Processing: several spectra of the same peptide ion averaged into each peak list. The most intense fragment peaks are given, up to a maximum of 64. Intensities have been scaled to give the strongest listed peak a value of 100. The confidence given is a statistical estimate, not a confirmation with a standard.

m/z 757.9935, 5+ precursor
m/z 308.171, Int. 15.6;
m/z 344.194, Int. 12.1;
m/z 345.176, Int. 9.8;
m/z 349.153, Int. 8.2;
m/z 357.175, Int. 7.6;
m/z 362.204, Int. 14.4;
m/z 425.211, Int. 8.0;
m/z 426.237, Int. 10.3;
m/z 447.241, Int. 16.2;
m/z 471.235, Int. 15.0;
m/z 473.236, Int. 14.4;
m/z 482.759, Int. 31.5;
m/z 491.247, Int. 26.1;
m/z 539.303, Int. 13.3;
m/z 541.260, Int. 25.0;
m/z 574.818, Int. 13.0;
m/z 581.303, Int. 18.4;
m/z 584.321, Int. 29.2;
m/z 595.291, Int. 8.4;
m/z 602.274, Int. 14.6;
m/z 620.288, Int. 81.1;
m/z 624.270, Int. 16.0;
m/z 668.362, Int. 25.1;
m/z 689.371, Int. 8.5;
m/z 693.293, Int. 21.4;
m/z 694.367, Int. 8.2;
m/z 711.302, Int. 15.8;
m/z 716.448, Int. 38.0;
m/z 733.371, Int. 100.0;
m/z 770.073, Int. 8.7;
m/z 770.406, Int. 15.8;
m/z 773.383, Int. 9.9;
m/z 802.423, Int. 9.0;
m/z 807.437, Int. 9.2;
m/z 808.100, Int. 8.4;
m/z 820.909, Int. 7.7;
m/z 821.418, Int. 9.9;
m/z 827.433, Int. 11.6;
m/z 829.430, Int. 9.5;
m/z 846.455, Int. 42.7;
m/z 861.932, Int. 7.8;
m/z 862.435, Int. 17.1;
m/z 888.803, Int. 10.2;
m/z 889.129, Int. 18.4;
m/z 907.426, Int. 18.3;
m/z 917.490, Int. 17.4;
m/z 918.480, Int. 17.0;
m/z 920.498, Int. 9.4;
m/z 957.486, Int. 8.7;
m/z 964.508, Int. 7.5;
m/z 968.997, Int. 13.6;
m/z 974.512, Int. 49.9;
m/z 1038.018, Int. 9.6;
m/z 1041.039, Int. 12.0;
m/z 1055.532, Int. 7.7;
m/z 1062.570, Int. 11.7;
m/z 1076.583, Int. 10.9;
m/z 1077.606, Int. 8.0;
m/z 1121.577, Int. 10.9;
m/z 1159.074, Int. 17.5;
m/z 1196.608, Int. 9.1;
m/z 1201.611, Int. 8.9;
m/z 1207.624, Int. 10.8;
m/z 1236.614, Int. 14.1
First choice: LHGYLPSRQPN(+0.98)FTEKLELPSLQDFGALLEEQSK, very likely
Calculated monoisotopic mass: 3784.9312 Da; Backbone bonds with an ion: 15 of 32; Protein: Pyruvate dehydrogenase E1 component (aceE, P0AFG8)
Fragment ions: y3+ (362.204), y4+ (491.247), y5+ (620.288), y6+ (733.371), y7+ (846.455), y8+ (917.490), y9+ (974.512), y10+ (1121.577), y11+ (1236.614), b3+ (308.171), b4+ (471.235), b5+ (584.321), b14++ (821.418), b20+++ (770.406), b21+++ (808.100), b23+++ (889.129), y3-H2O+ (344.194), y3-NH3+ (345.176), y4-H2O+ (473.236), y5-H2O+ (602.274), y7-NH3+ (829.430), y9-NH3+ (957.486), LQD internal (357.175), PSLQ internal (426.237), PSLQD internal (541.260), y8+ 13C (918.480)

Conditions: Organism: Escherichia coli. Frag. method: HCD.